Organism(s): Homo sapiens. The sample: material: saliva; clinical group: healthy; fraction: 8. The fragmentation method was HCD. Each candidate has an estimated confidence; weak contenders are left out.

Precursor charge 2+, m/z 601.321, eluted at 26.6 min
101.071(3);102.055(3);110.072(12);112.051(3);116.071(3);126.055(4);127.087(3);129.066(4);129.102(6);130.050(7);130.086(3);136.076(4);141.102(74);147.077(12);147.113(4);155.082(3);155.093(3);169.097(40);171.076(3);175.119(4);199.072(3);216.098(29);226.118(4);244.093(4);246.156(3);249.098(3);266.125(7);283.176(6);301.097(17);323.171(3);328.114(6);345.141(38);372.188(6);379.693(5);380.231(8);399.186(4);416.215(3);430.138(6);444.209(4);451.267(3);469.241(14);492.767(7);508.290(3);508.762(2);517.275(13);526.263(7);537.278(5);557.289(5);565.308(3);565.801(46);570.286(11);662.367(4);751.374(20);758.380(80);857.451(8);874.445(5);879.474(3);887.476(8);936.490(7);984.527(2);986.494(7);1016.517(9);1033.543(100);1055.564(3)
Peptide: APPGKPQGPPQQ - confident, 99%
Calculated monoisotopic mass: 1200.6251 Da | Share of listed intensity explained: 56% | Bond coverage: 9 of 11 | Order taken from the database: P6-Q7, P10-Q11
Fragment matches:
101.071(3) immonium Q;102.055(3) unassigned;110.072(12) unassigned;112.051(3) unassigned;116.071(3) unassigned;126.055(4) unassigned;127.087(3) internal PG-CO;129.066(4) y1-H2O+;129.102(6) unassigned;130.050(7) y1-NH3+;130.086(3) unassigned;136.076(4) unassigned;141.102(74) a2+;147.077(12) y1+;147.113(4) unassigned;155.082(3) internal PG;155.093(3) unassigned;169.097(40) b2+;171.076(3) unassigned;175.119(4) unassigned;199.072(3) unassigned;216.098(29) unassigned;226.118(4) internal PQ;244.093(4) unassigned;246.156(3) unassigned;249.098(3) unassigned;266.125(7) unassigned;283.176(6) internal PGK;301.097(17) unassigned;323.171(3) b4+;328.114(6) unassigned;345.141(38) unassigned;372.188(6) y3+;379.693(5) unassigned;380.231(8) internal PPGK;399.186(4) unassigned;416.215(3) unassigned;430.138(6) unassigned;444.209(4) unassigned;451.267(3) b5+;469.241(14) y4+;492.767(7) unassigned;508.290(3) internal PGKPQ;508.762(2) y10-NH3++;517.275(13) y10++;526.263(7) y5+;537.278(5) unassigned;557.289(5) y11-NH3++;565.308(3) internal PGKPQG;565.801(46) y11++;570.286(11) unassigned;662.367(4) unassigned;751.374(20) y7+;758.380(80) unassigned;857.451(8) unassigned;874.445(5) unassigned;879.474(3) y8+;887.476(8) unassigned;936.490(7) y9+;984.527(2) unassigned;986.494(7) unassigned;1016.517(9) y10-NH3+;1033.543(100) y10+;1055.564(3) b11+